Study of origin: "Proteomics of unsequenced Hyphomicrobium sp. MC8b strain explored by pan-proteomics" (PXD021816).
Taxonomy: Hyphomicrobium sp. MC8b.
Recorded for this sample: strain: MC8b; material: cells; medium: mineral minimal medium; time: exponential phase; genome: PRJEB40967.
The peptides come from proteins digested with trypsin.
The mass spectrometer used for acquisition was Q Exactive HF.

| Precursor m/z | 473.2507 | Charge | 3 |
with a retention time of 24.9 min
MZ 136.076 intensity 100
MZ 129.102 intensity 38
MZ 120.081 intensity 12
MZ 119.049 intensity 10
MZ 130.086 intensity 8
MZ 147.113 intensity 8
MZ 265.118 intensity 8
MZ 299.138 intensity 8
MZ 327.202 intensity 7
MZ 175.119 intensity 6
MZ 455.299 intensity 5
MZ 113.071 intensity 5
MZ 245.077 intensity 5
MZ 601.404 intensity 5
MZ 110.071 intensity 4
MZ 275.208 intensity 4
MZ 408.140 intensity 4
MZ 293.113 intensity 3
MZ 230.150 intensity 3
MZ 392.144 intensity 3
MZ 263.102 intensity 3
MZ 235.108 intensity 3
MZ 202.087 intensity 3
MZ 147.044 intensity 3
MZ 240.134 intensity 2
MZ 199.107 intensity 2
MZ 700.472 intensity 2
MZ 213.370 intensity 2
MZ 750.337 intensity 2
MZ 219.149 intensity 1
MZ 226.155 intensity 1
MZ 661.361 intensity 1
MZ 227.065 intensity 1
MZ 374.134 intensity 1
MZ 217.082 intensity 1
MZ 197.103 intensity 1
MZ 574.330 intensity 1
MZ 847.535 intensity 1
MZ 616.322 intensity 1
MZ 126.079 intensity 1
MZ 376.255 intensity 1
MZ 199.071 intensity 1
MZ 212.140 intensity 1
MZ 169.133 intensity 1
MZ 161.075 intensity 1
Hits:
1. YYEDFVKPTKK (prob. 0.99)
Mods: none
Chemical formula: C68H100N14O19
Mass error: +1.0 ppm
Backbone bonds with an ion: 6 of 10
From protein: Lysine--tRNA ligase (lysS, A0A1I7MXR0)
Location: 433-443
Neutral mass: 1416.730 Da
Ions assigned: {"147.113": "y1", "275.208": "y2", "376.255": "y3", "601.404": "y5", "700.472": "y6", "847.535": "y7", "129.102": "y1-H2O", "130.086": "y1-NH3", "455.299": "y4-H2O", "299.138": "a2", "199.107": "int. PT", "212.140": "int. TK-H2O", "217.082": "int. ED-CO", "226.155": "int. KP", "227.065": "int. ED-H2O", "230.150": "int. TK", "235.108": "int. DF-CO", "245.077": "int. ED", "263.102": "int. DF", "265.118": "int. YE-CO", "293.113": "int. YE", "327.202": "int. KPT", "374.134": "int. EDF-H2O", "392.144": "int. EDF", "408.140": "int. YED", "120.081": "immonium F", "136.076": "immonium Y"}